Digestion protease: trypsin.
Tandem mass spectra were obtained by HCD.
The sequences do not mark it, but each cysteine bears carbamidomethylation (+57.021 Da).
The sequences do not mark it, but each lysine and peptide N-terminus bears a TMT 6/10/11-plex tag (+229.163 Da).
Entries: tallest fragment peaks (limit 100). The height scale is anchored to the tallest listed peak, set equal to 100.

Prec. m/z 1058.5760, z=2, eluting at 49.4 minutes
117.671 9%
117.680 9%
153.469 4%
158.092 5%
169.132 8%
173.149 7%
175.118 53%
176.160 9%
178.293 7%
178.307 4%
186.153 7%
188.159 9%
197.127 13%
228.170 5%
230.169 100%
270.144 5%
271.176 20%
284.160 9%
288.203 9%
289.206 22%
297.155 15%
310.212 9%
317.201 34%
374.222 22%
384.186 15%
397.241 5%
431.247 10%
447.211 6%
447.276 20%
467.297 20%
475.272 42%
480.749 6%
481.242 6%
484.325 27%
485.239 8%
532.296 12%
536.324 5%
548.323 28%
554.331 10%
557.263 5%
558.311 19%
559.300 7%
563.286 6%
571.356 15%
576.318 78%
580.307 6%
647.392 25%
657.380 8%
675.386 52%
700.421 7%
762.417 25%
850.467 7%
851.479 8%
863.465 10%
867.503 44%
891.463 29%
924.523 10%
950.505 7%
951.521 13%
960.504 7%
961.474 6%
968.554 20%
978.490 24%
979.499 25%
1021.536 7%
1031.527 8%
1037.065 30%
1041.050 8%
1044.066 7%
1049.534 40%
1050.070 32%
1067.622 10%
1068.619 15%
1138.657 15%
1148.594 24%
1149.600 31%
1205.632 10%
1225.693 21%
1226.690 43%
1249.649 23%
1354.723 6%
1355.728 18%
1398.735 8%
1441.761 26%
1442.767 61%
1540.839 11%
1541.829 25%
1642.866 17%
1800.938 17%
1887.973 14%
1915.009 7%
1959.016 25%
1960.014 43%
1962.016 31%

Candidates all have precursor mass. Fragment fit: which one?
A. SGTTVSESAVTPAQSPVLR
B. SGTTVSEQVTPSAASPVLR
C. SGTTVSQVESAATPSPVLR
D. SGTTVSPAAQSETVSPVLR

Option A: SGTTVSESAVTPAQSPVLR. The b and y ions that match come to 23 for A, 15 for B, 15 for C and 14 for D.

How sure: 99%
Ion assignments: 158.09 y1-NH3, 169.13 int PV-CO, 175.12 y1, 197.13 int PV, 230.17 whole tag, 270.14 int TPA, 271.18 y2-NH3, 284.16 int SPV, 288.20 y2, 289.21 a1, 297.16 int PAQ, 310.21 int PVL, 317.20 b1, 374.22 b2, 384.19 int PAQS, 397.24 int SPVL, 447.28 a3, 467.30 y4-NH3, 475.27 b3, 481.24 int PAQSP, 484.33 y4, 548.32 a4, 554.33 y5-NH3, 558.31 b4-H2O, 571.36 y5, 576.32 b4, 580.31 int PAQSPV, 647.39 a5, 657.38 b5-H2O, 675.39 b5, 762.42 b6, 850.47 y8-NH3, 863.47 y17-NH3^2, 867.50 y8, 891.46 b7, 951.52 y9-NH3, 968.55 y9, 978.49 b8, 979.50 b8 13C, 1021.54 a9, 1031.53 b9-H2O, 1049.53 b9, 1050.07 p-NH3^2, 1067.62 y10, 1138.66 y11, 1148.59 b10, 1149.60 b10 13C, 1225.69 y12, 1249.65 b11, 1354.72 y13, 1441.76 y14, 1540.84 y15